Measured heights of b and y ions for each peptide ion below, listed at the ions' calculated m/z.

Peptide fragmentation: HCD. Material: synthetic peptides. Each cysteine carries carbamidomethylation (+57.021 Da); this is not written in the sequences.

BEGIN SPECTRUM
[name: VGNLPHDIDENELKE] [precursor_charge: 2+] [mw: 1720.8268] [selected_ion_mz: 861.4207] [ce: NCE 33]
148.060 (5) <y1>;
157.097 (8) <b2>;
271.140 (100) <b3>;
276.155 (64) <y2>;
384.224 (12) <b4>;
389.239 (16) <y3>;
518.282 (4) <y4>;
545.762 (2) <b10(2+)>;
602.783 (8) <b11(2+)>;
618.336 (6) <b6>;
621.286 (14) <y10(2+)>;
632.325 (5) <y5>;
667.305 (6) <b12(2+)>;
669.812 (29) <y11(2+)>;
726.354 (3) <y12(2+)>;
733.363 (12) <b7>;
761.368 (8) <y6>;
811.886 (5) <y14(2+)>;
846.447 (12) <b8>;
876.395 (10) <y7>;
961.474 (12) <b9>;
989.479 (10) <y8>;
1090.516 (15) <b10>;
1104.505 (12) <y9>;
1204.559 (15) <b11>;
1241.564 (13) <y10>;
1333.602 (34) <b12>;
1338.617 (47) <y11>;
1446.686 (16) <b13>
END SPECTRUM

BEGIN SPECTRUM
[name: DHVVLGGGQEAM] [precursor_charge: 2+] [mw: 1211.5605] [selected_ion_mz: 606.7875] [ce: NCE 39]
150.058 (59) <y1>;
221.095 (24) <y2>;
253.093 (71) <b2>;
311.171 (4) <b6(2+)>;
339.682 (12) <b7(2+)>;
352.162 (100) <b3>;
368.193 (9) <b8(2+)>;
451.230 (62) <b4>;
496.743 (2) <b10(2+)>;
564.314 (26) <b5>;
621.336 (13) <b6>;
678.357 (14) <b7>;
735.378 (11) <b8>;
863.437 (10) <b9>;
992.480 (3) <b10>
END SPECTRUM

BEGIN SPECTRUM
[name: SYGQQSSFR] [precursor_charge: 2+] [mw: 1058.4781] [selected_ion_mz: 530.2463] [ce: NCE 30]
175.119 (9) <y1>;
251.103 (25) <b2>;
308.124 (5) <b3>;
322.187 (3) <y2>;
376.688 (2) <y6(2+)>;
409.219 (7) <y3>;
436.183 (2) <b4>;
486.730 (5) <y8(2+)>;
496.251 (25) <y4>;
624.310 (33) <y5>;
752.369 (11) <y6>;
809.390 (100) <y7>;
972.453 (1) <y8>
END SPECTRUM

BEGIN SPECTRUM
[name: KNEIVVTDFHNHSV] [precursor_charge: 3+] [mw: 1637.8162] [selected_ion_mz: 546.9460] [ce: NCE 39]
118.086 (53) <y1>;
205.118 (59) <y2>;
243.140 (32) <b4(2+)>;
297.143 (24) <y5(2+)>;
370.677 (24) <y6(2+)>;
372.188 (29) <b3>;
450.245 (9) <b8(2+)>;
456.220 (44) <y4>;
478.715 (15) <y8(2+)>;
485.272 (68) <b4>;
584.340 (100) <b5>;
593.279 (41) <y5>;
649.330 (6) <b11(2+)>;
683.409 (24) <b6>;
855.374 (24) <y7>;
899.483 (12) <b8>;
956.422 (50) <y8>;
1055.490 (24) <y9>;
1154.559 (9) <y10>
END SPECTRUM

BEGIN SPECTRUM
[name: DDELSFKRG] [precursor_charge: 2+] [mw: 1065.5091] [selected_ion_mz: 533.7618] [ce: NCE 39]
231.061 (56) <b2>;
232.140 (9) <y2>;
254.156 (2) <y4(2+)>;
297.672 (8) <y5(2+)>;
354.214 (7) <y6(2+)>;
360.104 (32) <b3>;
360.235 (13) <y3>;
418.735 (3) <y7(2+)>;
473.188 (1) <b4>;
476.248 (4) <y8(2+)>;
507.304 (24) <y4>;
594.336 (100) <y5>;
707.420 (38) <y6>;
836.462 (14) <y7>
END SPECTRUM

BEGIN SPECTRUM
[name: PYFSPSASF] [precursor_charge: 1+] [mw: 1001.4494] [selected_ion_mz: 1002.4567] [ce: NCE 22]
261.123 (6) <b2>;
408.192 (7) <b3>;
495.224 (23) <b4>;
508.240 (100) <y5>;
592.277 (7) <b5>;
595.272 (39) <y6>;
679.309 (11) <b6>;
742.341 (16) <y7>;
750.346 (30) <b7>;
837.378 (35) <b8>
END SPECTRUM

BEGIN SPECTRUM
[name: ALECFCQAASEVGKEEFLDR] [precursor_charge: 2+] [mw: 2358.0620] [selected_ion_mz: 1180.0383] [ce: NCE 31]
175.119 (92) <y1>;
185.128 (44) <b2>;
314.171 (32) <b3>;
403.230 (23) <y3>;
474.202 (24) <b4>;
550.298 (40) <y4>;
621.270 (31) <b5>;
679.341 (39) <y5>;
808.384 (46) <y6>;
936.479 (19) <y7>;
993.500 (100) <y8>;
1051.434 (13) <b9>;
1092.568 (62) <y9>;
1221.611 (30) <y10>;
1308.643 (72) <y11>;
1379.680 (79) <y12>;
1450.717 (51) <y13>;
1578.776 (16) <y14>
END SPECTRUM

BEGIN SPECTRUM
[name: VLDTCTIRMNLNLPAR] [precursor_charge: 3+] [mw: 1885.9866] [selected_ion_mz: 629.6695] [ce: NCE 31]
175.119 (4) <y1>;
213.160 (10) <b2>;
328.187 (3) <b3>;
343.209 (4) <y3>;
456.293 (1) <y4>;
542.806 (3) <y9(2+)>;
570.336 (4) <y5>;
599.348 (4) <y10(2+)>;
649.872 (9) <y11(2+)>;
729.887 (14) <y12(2+)>;
780.411 (35) <y13(2+)>;
797.463 (1) <y7>;
837.924 (100) <y14(2+)>;
894.466 (25) <y15(2+)>;
928.503 (2) <y8>
END SPECTRUM

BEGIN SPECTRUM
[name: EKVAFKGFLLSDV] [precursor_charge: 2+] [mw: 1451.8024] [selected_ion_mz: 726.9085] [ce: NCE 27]
118.086 (18) <y1>;
233.113 (46) <y2>;
258.145 (31) <b2>;
320.145 (46) <y3>;
357.213 (63) <b3>;
428.250 (20) <b4>;
433.229 (22) <y4>;
510.797 (7) <b9(2+)>;
546.313 (9) <y5>;
567.340 (24) <b10(2+)>;
575.319 (13) <b5>;
610.856 (20) <b11(2+)>;
662.387 (18) <y12(2+)>;
668.369 (100) <b12(2+)>;
703.414 (13) <b6>;
750.403 (4) <y7>;
760.435 (3) <b7>;
878.498 (21) <y8>;
907.504 (11) <b8>;
1020.588 (30) <b9>;
1025.567 (29) <y9>;
1096.604 (56) <y10>;
1133.672 (45) <b10>;
1195.672 (57) <y11>;
1220.704 (11) <b11>;
1335.731 (3) <b12>
END SPECTRUM